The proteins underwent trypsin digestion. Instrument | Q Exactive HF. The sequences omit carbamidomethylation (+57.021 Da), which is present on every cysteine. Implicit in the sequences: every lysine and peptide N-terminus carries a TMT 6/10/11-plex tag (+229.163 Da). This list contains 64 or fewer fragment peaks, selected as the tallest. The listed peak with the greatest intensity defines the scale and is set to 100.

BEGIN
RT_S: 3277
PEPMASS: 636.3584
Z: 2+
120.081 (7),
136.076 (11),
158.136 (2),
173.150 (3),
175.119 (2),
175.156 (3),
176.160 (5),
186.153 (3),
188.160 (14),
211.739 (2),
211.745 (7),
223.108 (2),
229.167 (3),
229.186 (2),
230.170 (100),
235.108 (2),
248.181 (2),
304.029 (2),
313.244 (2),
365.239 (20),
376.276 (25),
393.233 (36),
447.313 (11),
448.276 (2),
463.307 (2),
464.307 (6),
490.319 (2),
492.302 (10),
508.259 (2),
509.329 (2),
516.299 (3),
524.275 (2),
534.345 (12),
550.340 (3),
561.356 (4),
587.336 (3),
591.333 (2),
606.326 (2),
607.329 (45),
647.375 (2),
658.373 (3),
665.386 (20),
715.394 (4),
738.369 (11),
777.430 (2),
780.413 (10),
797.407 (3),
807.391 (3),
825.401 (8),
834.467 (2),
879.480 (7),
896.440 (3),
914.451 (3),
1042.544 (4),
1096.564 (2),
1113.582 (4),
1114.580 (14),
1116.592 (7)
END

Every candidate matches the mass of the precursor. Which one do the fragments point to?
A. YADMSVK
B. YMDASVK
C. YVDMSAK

YVDMSAK (C). Matched b and y ions per candidate: 4 for A, 5 for B and 12 for C.

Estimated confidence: 99%
Fragment matches: 230.170 is cleaved tag | 607.329 is b3 | 393.233 is b1 | 376.276 is y1 | 365.239 is a1 | 665.386 is y4 | 534.345 is y3 | 447.313 is y2 | 136.076 is Y immonium | 738.369 is b4 | 492.302 is b2 | 780.413 is y5 | 825.401 is b5 | 879.480 is y6 | 464.307 is a2 | 807.391 is b5-H2O | 896.440 is b6 | 797.407 is a5 | 647.375 is y4-H2O